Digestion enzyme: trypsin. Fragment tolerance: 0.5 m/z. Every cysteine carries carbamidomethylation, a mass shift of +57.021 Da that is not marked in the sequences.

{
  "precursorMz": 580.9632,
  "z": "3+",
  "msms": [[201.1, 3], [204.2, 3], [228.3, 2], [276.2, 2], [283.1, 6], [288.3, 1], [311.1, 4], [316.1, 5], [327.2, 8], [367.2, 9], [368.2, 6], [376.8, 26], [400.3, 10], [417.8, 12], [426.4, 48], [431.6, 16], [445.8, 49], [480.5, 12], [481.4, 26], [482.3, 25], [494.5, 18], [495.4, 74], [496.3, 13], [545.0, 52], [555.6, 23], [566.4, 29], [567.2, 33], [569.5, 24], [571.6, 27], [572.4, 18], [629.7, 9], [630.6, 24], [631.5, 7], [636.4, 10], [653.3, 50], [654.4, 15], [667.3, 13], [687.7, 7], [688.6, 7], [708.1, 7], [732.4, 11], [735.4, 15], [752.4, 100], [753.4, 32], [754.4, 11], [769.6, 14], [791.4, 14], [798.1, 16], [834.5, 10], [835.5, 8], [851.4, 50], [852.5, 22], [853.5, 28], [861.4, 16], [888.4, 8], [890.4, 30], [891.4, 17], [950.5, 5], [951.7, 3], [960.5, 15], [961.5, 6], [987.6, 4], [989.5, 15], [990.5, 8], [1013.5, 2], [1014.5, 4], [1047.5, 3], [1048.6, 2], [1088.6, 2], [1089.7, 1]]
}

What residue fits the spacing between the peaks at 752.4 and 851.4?
With a residue mass of 99.1, valine (V) matches the gap of 99.0.

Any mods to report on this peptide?
Yes, specifically carbamylation on K11.

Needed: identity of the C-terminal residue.
Lysine, i.e. K.

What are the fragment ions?
* 204.2 = y(2)
* 367.2 = y(3)
* 482.3 = y(4)
* 653.3 = y(5)
* 752.4 = y(6)
* 376.8 = y(6)^2
* 851.4 = y(7)
* 426.4 = y(7)^2
* 950.5 = y(8)
* 555.6 = y(9)^2
* 708.1 = y(12)^2
* 228.3 = b(2)
* 316.1 = b(6)^2
* 791.4 = b(7)
* 890.4 = b(8)
* 445.8 = b(8)^2
* 989.5 = b(9)
* 495.4 = b(9)^2
* 1088.6 = b(10)
* 545.0 = b(10)^2
* 630.6 = b(11)^2
* 769.6 = b(13)^2
* 735.4 = y(6)-17
* 834.5 = y(7)-17
* 798.1 = b(14)^2 or y(14)-18^2
* 654.4 = y(5) isotope
* 753.4 = y(6) isotope
* 852.5 = y(7) isotope
* 891.4 = b(8) isotope
* 951.7 = y(8) isotope
* 990.5 = b(9) isotope
* 1089.7 = b(10) isotope

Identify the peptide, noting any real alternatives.
KVVGCSCVVVK[Carbamyl]DYGK
Confidence in the match: high, 90%
Other contenders: -

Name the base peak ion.
At m/z 752.4: y(6), corresponding to the last 6 residues (VKDYGK), charge 1+.

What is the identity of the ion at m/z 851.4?
That peak, m/z 851.4, is y(7): the last 7 residues (VVKDYGK), charge 1+.

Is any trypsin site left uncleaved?
The count is 1, after K1.